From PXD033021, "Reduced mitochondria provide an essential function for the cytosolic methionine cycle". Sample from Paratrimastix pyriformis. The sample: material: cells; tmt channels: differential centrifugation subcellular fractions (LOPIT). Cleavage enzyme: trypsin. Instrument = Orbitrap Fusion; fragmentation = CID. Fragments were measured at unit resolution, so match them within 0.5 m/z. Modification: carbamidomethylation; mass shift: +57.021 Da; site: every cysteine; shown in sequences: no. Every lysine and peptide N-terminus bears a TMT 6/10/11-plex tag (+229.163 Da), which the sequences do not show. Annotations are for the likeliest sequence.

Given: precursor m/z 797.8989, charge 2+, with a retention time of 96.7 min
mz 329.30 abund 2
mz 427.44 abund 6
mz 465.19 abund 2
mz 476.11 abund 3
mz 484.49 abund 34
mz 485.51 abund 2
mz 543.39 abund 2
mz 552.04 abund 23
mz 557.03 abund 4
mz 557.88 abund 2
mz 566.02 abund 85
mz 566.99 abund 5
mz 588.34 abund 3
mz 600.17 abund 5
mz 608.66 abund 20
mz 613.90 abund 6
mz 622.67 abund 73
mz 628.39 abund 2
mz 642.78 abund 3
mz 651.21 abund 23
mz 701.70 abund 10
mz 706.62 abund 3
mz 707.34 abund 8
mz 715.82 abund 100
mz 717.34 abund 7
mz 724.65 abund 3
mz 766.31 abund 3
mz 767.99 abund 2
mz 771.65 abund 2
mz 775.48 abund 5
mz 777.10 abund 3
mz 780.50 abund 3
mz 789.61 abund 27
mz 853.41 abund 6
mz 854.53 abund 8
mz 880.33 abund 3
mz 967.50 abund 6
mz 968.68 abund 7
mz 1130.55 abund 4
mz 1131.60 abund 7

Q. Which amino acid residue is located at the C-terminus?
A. Residue: phenylalanine (F).

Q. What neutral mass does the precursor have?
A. Evaluating 2 × (m/z − 1.00728) gives 1593.783 Da.

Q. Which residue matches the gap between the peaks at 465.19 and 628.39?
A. The residue mass of tyrosine (Y) is 163.06, which matches the gap of 163.20.

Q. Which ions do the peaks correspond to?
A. 465.19 y4, 628.39 y5 +Y, 329.30 b1 +V, 588.34 b3 +MQ, 853.41 b5 +QH, 967.50 b6 +N, 484.49 b6^2, 1130.55 b7 +Y, 566.02 b7^2, 622.67 b8^2 +I, 651.21 b9^2 +G, 715.82 b10^2 +E

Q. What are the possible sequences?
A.
#1 VMQQHNYIGEF	0.99

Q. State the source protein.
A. 40S ribosomal protein S15a (PAPYR_7489, A0ABQ8UJZ8), residues 40 to 50.

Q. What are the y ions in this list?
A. y4 and y5.

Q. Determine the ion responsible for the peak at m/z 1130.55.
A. The annotation at m/z 1130.55 is b7, which stands for the first 7 residues (VMQQHNY), charge 1+.

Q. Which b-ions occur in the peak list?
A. b1, b3, b5, b6, b7, b8, b9 and b10.